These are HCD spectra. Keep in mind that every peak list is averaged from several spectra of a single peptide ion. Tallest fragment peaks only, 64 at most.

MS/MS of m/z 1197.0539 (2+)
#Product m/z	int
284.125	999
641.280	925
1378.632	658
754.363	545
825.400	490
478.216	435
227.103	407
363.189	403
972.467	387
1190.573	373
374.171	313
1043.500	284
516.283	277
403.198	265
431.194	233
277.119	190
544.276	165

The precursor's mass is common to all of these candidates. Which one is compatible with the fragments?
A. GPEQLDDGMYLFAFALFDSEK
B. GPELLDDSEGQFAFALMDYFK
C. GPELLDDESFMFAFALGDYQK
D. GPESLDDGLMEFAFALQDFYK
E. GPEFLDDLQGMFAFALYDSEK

Pick E, GPEFLDDLQGMFAFALYDSEK.

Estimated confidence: near certain
Peak labels:
227.103: int(PE)
277.119: int(EF)
284.125: b3
363.189: y3
374.171: int(PEF)
403.198: a4
431.194: b4
478.216: y4
516.283: a5
544.276: b5
641.280: y5
754.363: y6
825.400: y7
972.467: y8
1043.500: y9
1190.573: y10
1378.632: y12